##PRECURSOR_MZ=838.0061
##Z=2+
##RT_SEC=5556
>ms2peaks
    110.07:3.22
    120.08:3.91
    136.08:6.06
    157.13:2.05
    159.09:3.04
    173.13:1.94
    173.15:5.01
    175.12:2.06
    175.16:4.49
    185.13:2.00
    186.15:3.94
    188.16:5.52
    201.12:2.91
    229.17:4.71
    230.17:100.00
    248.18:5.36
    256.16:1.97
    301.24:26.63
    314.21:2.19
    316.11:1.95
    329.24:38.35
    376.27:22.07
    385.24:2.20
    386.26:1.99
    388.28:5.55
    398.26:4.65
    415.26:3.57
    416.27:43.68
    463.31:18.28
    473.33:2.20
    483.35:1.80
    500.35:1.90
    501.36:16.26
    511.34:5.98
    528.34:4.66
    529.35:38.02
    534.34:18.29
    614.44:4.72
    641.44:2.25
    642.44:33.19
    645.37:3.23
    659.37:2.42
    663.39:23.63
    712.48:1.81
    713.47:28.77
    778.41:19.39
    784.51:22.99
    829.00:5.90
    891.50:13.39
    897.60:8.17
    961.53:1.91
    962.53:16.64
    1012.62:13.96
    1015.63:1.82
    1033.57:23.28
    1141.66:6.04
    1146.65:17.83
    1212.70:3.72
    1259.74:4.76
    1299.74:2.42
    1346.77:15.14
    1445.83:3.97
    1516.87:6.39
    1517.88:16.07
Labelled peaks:
m/z 157.13: internal-LA-28
m/z 173.13: internal-SI-28
m/z 185.13: internal-LA
m/z 201.12: internal-SI
m/z 230.17: intact tag
m/z 256.16: internal-LAA
m/z 301.24: a1
m/z 314.21: internal-SIL
m/z 316.11: internal-DEA
m/z 329.24: b1
m/z 376.27: y1
m/z 385.24: internal-SILA
m/z 388.28: a2
m/z 398.26: b2-18
m/z 416.27: b2
m/z 463.31: y2
m/z 501.36: a3
m/z 511.34: b3-18
m/z 529.35: b3
m/z 534.34: y3
m/z 614.44: a4
m/z 642.44: b4
m/z 645.37: y4-18
m/z 663.39: y4
m/z 713.47: b5
m/z 778.41: y5
m/z 784.51: b6
m/z 829.00: prec-18^2
m/z 891.50: y6
m/z 897.60: b7
m/z 962.53: y7
m/z 1012.62: b8
m/z 1033.57: y8
m/z 1141.66: b9
m/z 1146.65: y9
m/z 1212.70: b10
m/z 1259.74: y10
m/z 1299.74: b11
m/z 1346.77: y11
Matches:
  (+229.16)-VSILAAIDEASK(+229.16) (very strong, 99%)
Chemical formula: C69[13C]8H133N15[15N]2O23
Bonds covered: 11 of 11
Species: Bos taurus
Order taken from the database: none

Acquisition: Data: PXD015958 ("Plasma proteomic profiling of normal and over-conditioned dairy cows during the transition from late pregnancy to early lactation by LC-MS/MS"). The specimen is from Bos taurus. Conditions of this sample: strain: Holstein; material: blood plasma. The digesting enzyme was trypsin. Spectrometer: Q Exactive Plus.